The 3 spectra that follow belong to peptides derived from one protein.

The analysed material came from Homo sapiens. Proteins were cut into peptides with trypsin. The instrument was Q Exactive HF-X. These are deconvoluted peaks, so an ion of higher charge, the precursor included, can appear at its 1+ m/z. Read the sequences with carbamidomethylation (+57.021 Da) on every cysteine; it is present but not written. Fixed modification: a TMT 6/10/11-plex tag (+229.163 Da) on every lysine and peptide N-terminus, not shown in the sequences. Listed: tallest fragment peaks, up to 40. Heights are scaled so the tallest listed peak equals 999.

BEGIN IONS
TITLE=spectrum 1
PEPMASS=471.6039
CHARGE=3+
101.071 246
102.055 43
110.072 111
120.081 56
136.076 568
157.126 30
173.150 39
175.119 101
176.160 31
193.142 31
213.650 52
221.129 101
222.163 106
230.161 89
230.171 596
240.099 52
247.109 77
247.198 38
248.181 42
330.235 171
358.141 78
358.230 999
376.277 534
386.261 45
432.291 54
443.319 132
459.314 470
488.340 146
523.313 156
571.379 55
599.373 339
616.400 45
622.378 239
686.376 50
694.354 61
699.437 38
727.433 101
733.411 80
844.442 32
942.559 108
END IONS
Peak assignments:
y1 +K: 376.28
y2 +M(+15.99): 523.31
y3 +Y: 686.38
b1 +Q: 358.23
b3 +IQ: 599.37
b4 +Q: 727.43
y2-CH4SO: 459.31
y3-CH4SO: 622.38
a1: 330.24
a2: 443.32
a3: 571.38
a4: 699.44
Q immonium: 101.07
Y immonium: 136.08
tag ion: 230.17
First choice: QIQQYM(+15.99)K [0.99]

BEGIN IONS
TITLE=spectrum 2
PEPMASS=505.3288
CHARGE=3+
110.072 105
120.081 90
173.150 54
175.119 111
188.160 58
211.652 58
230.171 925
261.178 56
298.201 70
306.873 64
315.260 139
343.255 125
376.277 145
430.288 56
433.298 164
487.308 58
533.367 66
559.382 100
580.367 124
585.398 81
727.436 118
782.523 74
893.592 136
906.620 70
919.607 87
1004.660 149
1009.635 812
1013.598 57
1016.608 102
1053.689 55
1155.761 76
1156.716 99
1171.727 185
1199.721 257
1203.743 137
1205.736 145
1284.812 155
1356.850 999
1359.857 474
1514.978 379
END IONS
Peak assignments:
y1 +K: 376.28
y2 +G: 433.30
y3 +F: 580.37
y4 +F: 727.44
y6 +SK: 1171.73
b1 +I: 343.26
b2 +S: 430.29
a1: 315.26
F immonium: 120.08
tag ion: 230.17
First choice: ISKFFGK [0.99]

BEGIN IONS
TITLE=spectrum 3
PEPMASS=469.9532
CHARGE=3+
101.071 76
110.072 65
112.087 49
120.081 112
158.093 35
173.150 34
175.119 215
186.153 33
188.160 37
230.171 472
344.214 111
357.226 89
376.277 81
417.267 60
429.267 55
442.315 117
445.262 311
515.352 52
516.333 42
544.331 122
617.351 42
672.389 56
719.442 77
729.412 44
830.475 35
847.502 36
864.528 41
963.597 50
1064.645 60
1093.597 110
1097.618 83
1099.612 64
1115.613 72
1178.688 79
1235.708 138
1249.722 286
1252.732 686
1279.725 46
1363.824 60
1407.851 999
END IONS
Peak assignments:
y1 +R: 175.12
y5: 864.53
y6 +V: 963.60
y7 +T: 1064.65
b1 +N: 344.21
b2 +T: 445.26
b3 +V: 544.33
b4 +Q: 672.39
b5 +G: 729.41
y1-NH3: 158.09
y2-NH3: 515.35
y4-NH3: 719.44
y5-NH3: 847.50
a2: 417.27
a3: 516.33
precursor: 1407.85
Q immonium: 101.07
R-NH3 immonium: 112.09
F immonium: 120.08
tag ion: 230.17
First choice: NTVQGFKR [0.99]

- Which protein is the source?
  Heat shock 70 kDa protein 4 (HSPA4, P34932).

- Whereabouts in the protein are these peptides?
  NTVQGFKR (62-69), ISKFFGK (354-360), QIQQYMK (705-711).

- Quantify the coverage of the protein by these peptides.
  The protein has 840 residues and they cover 22 of them (3%).